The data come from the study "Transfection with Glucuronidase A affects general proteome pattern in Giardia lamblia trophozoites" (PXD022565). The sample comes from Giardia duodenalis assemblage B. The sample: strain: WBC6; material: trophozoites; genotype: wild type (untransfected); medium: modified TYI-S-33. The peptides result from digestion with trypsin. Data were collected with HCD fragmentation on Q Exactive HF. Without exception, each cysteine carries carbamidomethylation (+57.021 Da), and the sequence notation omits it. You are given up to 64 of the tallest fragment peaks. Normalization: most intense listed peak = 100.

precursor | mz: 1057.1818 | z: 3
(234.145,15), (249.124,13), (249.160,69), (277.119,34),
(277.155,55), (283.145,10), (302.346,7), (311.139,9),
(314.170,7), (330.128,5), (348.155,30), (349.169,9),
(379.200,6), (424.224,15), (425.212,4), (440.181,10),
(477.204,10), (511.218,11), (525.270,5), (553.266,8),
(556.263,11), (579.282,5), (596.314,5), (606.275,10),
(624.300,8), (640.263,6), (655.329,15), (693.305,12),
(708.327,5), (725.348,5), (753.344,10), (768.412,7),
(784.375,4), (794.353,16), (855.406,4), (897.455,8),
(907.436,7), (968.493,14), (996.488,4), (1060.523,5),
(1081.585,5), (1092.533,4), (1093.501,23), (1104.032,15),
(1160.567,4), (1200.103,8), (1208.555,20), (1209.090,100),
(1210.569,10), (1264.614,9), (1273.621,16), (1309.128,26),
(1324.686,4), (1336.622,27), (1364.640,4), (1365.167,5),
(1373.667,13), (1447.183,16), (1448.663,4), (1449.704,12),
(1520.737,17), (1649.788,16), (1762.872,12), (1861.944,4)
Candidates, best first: {"LYFEAEPISEEVIEAIKDGEITSEQDSK": "firm"}
Elemental formula: C139H217N31O53 | Monoisotopic mass: 3168.5238 Da | Share of listed intensity explained: 84% | Bonds covered: 21 of 27 | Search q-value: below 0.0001 | Neutral mass: 3168.524 Da
Peak identities:
234.145 y2
349.169 y3
606.275 y5
693.305 y6
794.353 y7
907.436 y8
1093.501 y10
1336.622 y12
1449.704 y13
725.348 y13^2
1762.872 y16
1861.944 y17
1060.523 y19^2
1104.032 y20^2
1160.567 y21^2
1209.090 y22^2
1273.621 y23^2
1309.128 y24^2
1373.667 y25^2
1447.183 y26^2
277.155 b2
424.224 b3
553.266 b4
624.300 b5
753.344 b6
1520.737 b13
1649.788 b14
1200.103 y22-H2O^2
1264.614 y23-H2O^2
1364.640 y25-H2O^2
249.160 a2
525.270 a4
249.124 FE-CO internal
277.119 FE internal
283.145 YF-CO internal
311.139 YF internal
314.170 IEA internal
330.128 EAE internal
348.155 FEA internal
440.181 YFE internal
511.218 YFEA internal
556.263 PISEE internal
655.329 PISEEV internal